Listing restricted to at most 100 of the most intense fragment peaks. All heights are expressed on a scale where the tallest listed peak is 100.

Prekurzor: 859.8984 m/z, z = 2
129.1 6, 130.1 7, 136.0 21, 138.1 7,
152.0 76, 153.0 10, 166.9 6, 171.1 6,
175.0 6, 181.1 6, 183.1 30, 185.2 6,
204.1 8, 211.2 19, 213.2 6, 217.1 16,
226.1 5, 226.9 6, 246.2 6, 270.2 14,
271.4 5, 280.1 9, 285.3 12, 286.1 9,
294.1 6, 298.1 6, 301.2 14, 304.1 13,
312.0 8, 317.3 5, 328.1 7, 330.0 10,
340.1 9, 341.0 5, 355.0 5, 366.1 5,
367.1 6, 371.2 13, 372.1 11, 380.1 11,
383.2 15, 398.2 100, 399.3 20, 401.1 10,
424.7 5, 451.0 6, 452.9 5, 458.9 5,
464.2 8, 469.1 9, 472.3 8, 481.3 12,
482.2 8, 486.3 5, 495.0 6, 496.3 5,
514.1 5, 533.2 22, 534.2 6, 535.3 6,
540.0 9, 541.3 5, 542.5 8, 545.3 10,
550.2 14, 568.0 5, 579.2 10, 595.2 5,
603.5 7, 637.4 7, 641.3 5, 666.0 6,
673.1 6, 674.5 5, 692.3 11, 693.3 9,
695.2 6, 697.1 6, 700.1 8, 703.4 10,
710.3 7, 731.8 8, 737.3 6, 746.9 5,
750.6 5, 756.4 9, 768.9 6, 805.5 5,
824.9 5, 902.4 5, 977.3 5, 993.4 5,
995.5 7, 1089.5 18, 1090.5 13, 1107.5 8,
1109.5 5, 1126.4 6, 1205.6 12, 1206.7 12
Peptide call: TDSPLPLEEAST(+79.97)PPGK
P(correct): 95%
Could also be: TDSPLPLEEAS(+79.97)TPPGK (5%)
Same sequence; the site is what is uncertain.
Modifications: phosphorylation on T12; Formula: C71H116N17O30P; Calculated mass: 1717.7812 Da; Precursor error: +0.6 ppm; Bonds covered: 9 of 15; Protein: Transmembrane protein 115 (Tmem115, Q9WUH1); Taxon: Mus musculus; Neutral mass: 1717.782 Da; Stretches of unproven order: T1-D2, P6-E9, A10-S11, G15-K16
Ions assigned, taking the likeliest candidate: {"y1-H2O": 129.1, "y1-NH3": 130.1, "y2": 204.1, "b2": 217.1, "b3-H2O": 286.1, "y3": 301.2, "b3": 304.1, "b4-H2O": 383.2, "y4": 398.2, "y4 M+1": 399.3, "b4": 401.1, "y5-H3PO4": 481.3, "a5": 486.3, "b5-H2O": 496.3, "y5": 579.2, "y7": 737.3, "y9-H2O": 977.3, "y11-H3PO4": 1107.5, "y11": 1205.6}

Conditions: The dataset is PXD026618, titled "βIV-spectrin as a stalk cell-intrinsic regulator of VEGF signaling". organism=Mus musculus. Conditions of this sample: material: endothelial cells; extract: phosphopeptide enrichment, Fe-NTA. Acquisition was done on Orbitrap Fusion Lumos. Expect fragment mass errors of up to 0.5 m/z.